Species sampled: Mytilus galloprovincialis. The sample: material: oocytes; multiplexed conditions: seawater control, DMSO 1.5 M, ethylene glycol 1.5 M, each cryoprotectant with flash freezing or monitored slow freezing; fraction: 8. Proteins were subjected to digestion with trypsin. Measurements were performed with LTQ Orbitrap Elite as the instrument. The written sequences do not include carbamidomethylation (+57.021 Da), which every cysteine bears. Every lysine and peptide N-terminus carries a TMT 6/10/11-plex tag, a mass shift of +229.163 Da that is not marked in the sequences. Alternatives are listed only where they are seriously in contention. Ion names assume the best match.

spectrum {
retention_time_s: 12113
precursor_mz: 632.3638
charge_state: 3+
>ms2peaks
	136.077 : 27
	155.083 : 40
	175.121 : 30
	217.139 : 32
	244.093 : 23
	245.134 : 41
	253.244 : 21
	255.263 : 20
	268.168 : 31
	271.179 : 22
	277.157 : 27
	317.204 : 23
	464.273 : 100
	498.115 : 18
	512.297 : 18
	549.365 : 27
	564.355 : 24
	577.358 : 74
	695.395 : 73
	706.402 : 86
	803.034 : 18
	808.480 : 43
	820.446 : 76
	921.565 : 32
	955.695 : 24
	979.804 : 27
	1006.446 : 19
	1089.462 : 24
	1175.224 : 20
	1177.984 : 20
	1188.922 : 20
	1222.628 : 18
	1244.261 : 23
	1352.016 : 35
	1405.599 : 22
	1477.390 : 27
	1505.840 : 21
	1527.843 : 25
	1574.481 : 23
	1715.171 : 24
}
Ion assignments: 175.12 = y1 +R | 564.36 = y4 +LYL | 695.40 = y5 +M | 808.48 = y6 +I | 921.57 = y7 +L | 317.20 = b1 +S | 464.27 = b2 +F | 577.36 = b3 +L | 706.40 = b4 +E | 820.45 = b5 +N | 271.18 = y2-NH3 | 549.37 = a3 | 155.08 = int. PG | 217.14 = int. IM-CO | 244.09 = int. EN | 245.13 = int. IM | 268.17 = int. PGL | 277.16 = int. LY | 512.30 = int. PGLIM | 136.08 = imm. Y
Peptide matches:
1) SFLENPGLIMLYLR [0.99]
PTMs: only the fixed ones; Monoisotopic mass: 1894.0589 Da; Precursor error: +5.6 ppm; Explained intensity: 65%; Bonds covered: 10 of 13; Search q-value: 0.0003; Protein: Dihydrolipoamide acetyltransferase component of pyruvate dehydrogenase complex (MGAL_10B015372, A0A8B6H9P5); Precursor neutral mass: 1894.070 Da